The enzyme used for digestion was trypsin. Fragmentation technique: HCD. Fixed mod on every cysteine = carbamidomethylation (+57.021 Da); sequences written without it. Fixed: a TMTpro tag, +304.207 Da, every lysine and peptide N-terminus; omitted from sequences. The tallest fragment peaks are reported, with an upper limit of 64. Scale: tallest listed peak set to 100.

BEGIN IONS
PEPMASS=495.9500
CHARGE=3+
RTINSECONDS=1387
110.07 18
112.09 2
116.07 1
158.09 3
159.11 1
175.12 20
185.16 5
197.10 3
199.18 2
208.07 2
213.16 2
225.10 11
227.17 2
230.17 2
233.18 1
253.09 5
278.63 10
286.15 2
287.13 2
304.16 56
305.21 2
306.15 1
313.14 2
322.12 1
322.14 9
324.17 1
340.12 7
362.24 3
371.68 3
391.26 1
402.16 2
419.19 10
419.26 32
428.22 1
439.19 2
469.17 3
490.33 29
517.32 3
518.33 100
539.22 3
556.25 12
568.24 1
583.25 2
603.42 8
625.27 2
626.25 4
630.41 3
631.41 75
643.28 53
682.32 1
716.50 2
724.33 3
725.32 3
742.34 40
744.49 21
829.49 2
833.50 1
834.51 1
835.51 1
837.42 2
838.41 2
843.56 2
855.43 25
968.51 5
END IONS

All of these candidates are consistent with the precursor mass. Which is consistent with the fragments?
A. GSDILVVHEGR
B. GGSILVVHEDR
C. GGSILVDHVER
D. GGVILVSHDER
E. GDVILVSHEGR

Choice D (GGVILVSHDER).

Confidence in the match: confident, 99%
Fragment ions:
110.07,imm. H
112.09,imm. R-NH3
158.09,y1-NH3
175.12,y1
185.16,internal-VI-CO
197.10,internal-SH-CO
199.18,internal-IL-CO
213.16,internal-VI
225.10,internal-SH
227.17,internal-IL
253.09,internal-HD
278.63,y4++
286.15,y2-H2O
287.13,y2-NH3
304.16,y2
305.21,tag ion
306.15,internal-VSH-H2O
313.14,y5-H2O++
322.12,internal-SHD-H2O
322.14,y5++
324.17,internal-VSH
340.12,internal-SHD
362.24,b1
371.68,y6++
391.26,a2
402.16,y3-NH3
419.19,y3
419.26,b2
428.22,y7++
439.19,internal-VSHD
469.17,internal-SHDE
490.33,a3
518.33,b3
539.22,y4-NH3
556.25,y4
603.42,a4
625.27,y5-H2O
626.25,y5-NH3
631.41,b4
643.28,y5
716.50,a5
724.33,y6-H2O
725.32,y6-NH3
742.34,y6
744.49,b5
837.42,y7-H2O
838.41,y7-NH3
843.56,b6
855.43,y7
968.51,y8